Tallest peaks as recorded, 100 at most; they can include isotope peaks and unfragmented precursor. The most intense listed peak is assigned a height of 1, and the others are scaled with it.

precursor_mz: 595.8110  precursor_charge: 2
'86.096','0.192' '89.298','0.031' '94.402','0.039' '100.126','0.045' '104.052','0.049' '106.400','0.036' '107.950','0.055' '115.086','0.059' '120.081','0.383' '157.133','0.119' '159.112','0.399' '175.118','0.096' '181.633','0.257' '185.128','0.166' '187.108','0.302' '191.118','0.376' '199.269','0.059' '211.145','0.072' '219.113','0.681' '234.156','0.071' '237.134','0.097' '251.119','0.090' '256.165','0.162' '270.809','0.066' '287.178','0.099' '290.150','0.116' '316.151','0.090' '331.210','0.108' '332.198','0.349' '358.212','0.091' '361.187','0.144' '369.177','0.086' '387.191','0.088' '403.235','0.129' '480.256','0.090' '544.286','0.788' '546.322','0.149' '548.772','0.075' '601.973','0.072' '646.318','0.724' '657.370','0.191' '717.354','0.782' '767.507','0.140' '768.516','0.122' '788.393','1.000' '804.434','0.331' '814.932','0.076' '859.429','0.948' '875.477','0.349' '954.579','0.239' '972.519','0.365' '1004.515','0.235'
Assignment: FALAAAGEEVGR (99%)
Modified residues: none
Formula: C52H83N15O17
Theoretical neutral mass: 1189.6091 Da
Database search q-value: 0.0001
Residues the ladder does not order: F1-A2, G7-E9, V10-G11
Peak identities: 86.096 imm(L/I), 120.081 imm(F), 157.133 int. AL-CO, 175.118 y1, 185.128 int. AL, 191.118 a2, 219.113 b2, 256.165 int. ALA, 331.210 y3, 332.198 b3, 403.235 b4, 646.318 y6, 717.354 y7, 788.393 y8, 859.429 y9, 972.519 y10

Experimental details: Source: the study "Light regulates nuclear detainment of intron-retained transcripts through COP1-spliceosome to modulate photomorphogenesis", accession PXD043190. Organism: Arabidopsis thaliana. Experimental condition: genotype: DCS1 overexpression (YFP tag); treatment: immunoprecipitation bait DCS1 (YFP tag). For digestion, trypsin was used. Data were collected with HCD fragmentation on Orbitrap Fusion.